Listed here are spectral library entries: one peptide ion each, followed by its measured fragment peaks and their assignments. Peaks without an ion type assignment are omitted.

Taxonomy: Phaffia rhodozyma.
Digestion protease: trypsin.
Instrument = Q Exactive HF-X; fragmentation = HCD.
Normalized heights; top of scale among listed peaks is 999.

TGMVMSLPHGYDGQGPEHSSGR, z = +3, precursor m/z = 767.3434
159.076(114) [b2]
203.121(89) [int MV-CO]
207.124(37) [int PH-CO]
231.116(65) [int MV]
232.140(34) [y2]
235.119(148) [int PH]
290.117(546) [b3]
300.137(43) [int VMS-H2O]
318.147(33) [int VMS]
319.172(35) [y3]
361.190(110) [a4]
371.175(32) [b4-H2O]
385.183(44) [y7²⁺]
389.185(156) [b4]
406.204(102) [y4]
413.693(86) [y8²⁺]
543.263(118) [y5]
570.230(90) [int PHGYD]
670.974(49) [y19³⁺]
673.789(103) [b13²⁺]
714.652(34) [y20³⁺]
742.318(215) [y14²⁺]
769.358(77) [y7]
781.839(205) [y15-H2O²⁺]
790.844(999) [y15²⁺]
826.380(151) [y8]
847.386(95) [y16²⁺]
881.898(36) [y17-H2O²⁺]
890.903(281) [y17²⁺]
947.419(60) [y18-H2O²⁺]
956.423(530) [y18²⁺]
997.451(34) [y19-NH3²⁺]
1005.957(215) [y19²⁺]
1071.474(39) [y20²⁺]
1099.989(32) [y21²⁺]
1126.488(71) [y11]
1289.555(62) [b12]
1483.627(46) [y14]
1580.684(73) [y15]
Conf.: high, 99%